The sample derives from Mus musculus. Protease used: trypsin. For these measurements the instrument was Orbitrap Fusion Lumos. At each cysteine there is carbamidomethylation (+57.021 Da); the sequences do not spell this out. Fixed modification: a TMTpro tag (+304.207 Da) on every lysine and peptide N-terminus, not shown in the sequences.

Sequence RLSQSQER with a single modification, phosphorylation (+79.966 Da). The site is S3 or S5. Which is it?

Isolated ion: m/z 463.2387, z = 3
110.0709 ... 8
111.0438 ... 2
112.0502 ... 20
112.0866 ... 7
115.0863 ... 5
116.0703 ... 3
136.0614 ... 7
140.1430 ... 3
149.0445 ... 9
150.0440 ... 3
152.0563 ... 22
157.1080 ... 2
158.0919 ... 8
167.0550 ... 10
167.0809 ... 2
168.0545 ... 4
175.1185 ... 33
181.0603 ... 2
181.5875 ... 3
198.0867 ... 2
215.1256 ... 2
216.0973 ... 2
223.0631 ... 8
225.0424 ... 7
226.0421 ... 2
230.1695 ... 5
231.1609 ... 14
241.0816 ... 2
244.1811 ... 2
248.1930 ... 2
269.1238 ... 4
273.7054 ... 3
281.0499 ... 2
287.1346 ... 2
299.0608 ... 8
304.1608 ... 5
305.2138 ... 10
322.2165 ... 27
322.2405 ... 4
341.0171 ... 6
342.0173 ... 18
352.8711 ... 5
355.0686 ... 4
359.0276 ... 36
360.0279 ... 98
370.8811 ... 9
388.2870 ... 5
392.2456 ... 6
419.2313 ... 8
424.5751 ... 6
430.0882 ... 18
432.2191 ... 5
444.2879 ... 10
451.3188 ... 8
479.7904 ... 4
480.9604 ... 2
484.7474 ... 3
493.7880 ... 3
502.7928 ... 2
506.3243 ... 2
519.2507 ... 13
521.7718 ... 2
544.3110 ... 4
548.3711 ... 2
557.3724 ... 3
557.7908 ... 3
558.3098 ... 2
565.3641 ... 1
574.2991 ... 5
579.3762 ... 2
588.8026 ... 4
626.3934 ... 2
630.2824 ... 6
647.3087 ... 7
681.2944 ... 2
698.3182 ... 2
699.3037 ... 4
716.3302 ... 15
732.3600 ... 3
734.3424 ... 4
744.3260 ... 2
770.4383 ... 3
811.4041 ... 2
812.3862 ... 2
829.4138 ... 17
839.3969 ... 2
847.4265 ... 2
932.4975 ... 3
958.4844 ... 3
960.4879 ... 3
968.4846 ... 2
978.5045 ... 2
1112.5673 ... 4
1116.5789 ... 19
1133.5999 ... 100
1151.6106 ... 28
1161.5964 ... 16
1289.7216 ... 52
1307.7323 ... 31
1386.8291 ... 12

The modification is placed on S3, which gives RLS(ph)QSQER. It is S3, and not S5, that fits y4 at 519.2507 and y5 at 647.3087.

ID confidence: 99%
Fragment annotation:
mz,ion
112.0866,Imm-R-NH3
157.1080,y1-H2O
158.0919,y1-NH3
175.1185,y1
231.1609,b1²⁺
287.1346,y2-NH3
304.1608,y2
305.2138,whole tag
322.2165,b3-H3PO4²⁺
432.2191,y3
493.7880,b6-H3PO4²⁺
519.2507,y4
557.3724,b2-NH3
558.3098,b7-H3PO4²⁺
630.2824,y5-NH3
647.3087,y5
716.3302,y6-H3PO4
829.4138,y7-H3PO4